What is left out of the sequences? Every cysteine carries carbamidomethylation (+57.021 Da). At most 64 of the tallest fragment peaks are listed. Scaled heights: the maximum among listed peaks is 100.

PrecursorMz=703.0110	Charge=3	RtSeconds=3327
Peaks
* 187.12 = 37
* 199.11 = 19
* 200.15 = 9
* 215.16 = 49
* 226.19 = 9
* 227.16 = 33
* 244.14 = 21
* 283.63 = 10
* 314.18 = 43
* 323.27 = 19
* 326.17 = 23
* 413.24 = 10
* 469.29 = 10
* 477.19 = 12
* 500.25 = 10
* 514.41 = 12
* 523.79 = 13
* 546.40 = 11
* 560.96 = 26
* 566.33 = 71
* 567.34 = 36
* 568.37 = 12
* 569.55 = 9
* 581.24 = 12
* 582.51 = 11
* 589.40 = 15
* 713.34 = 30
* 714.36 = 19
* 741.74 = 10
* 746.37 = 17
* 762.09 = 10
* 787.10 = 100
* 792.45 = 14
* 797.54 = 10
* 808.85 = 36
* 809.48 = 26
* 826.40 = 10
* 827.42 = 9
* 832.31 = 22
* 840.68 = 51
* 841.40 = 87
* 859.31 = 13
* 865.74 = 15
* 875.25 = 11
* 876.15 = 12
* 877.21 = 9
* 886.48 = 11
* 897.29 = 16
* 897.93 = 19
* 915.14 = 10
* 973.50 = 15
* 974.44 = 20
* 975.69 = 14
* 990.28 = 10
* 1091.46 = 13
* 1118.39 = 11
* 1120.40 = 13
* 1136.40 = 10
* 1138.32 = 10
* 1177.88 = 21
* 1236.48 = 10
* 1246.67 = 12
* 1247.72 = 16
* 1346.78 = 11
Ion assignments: y8 = 990.28 | y9 = 1091.46 | y9++ = 546.40 | y12++ = 741.74 | y14++ = 840.68 | y15++ = 897.93 | b2 = 215.16 | b3 = 314.18 | y8-NH3 = 973.50 | a2 = 187.12 | y13++ or b14-H2O++ = 792.45
Peptide call: DVVLPTYDITHSM[Oxidation]LEAMR
Match probability: 70%
Alternatives: DVVLPTYDITHSMLEAM[Oxidation]R, probability 20%
Positional isomers that this scan does not fully resolve.

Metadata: Species listed for the study: Homo sapiens and Human coronavirus OC43. Conditions of this sample: strain: HEK293; material: cells. The proteins had been digested by trypsin. Data were collected with HCD fragmentation on Orbitrap Fusion Lumos. Low-resolution MS/MS; allow 0.5 m/z on fragment masses.